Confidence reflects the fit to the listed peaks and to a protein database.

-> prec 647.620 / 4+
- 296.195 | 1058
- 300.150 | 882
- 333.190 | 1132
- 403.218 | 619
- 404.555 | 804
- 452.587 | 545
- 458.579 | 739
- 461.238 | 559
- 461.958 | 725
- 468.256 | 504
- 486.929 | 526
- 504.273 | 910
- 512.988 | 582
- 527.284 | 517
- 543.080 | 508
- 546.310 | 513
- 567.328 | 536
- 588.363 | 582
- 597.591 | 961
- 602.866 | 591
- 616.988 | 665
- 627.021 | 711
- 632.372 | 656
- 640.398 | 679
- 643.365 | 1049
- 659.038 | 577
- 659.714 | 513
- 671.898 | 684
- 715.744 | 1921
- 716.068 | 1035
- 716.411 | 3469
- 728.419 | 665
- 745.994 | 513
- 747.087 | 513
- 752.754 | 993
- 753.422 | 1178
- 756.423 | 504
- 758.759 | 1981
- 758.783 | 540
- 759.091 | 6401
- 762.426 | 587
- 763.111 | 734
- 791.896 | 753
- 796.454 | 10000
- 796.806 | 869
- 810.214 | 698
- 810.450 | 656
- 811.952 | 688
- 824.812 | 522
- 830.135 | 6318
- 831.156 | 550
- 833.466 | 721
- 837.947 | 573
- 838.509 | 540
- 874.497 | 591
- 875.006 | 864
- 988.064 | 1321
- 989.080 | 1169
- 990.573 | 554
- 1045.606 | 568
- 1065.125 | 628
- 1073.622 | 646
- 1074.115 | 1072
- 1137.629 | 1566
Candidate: VTLEGINLKFMHNQFLKLKKW
Confidence in the match: fairly confident, 90%
Mods: none; Chemical formula: C123H195N31O28S; Explained intensity: 42%; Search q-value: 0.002; Source protein: MAP kinase-activating death domain protein (Madd, Q80U28); Residues: 1557-1577
Ion assignments: [(296.195, "b3-H2O"), (333.190, "y2"), (597.591, "y19^4"), (602.866, "y9^2"), (643.365, "prec-NH3^4"), (659.038, "y15^3"), (715.744, "y17^3"), (758.759, "y18^3"), (796.454, "y19^3"), (810.450, "y12^2"), (830.135, "y20^3"), (874.497, "y13^2"), (875.006, "y13^2 isotope"), (988.064, "y15^2"), (1137.629, "y18^2")]

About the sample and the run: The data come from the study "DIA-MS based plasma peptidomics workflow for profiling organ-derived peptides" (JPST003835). Organism: Mus musculus. Endogenous peptide extraction from mouse plasma (6 µL equivalent) and organs (400 µg equivalent); timsTOF HT LC-MS with DDA and DIA acquisition; some liver DDA runs compare precursor charge ranges 1-5 and 2-5. Sample details: material: hippocampus; extract: endogenous peptide extract. A protease was not used on the sample before the peptides were measured. Run on timsTOF HT.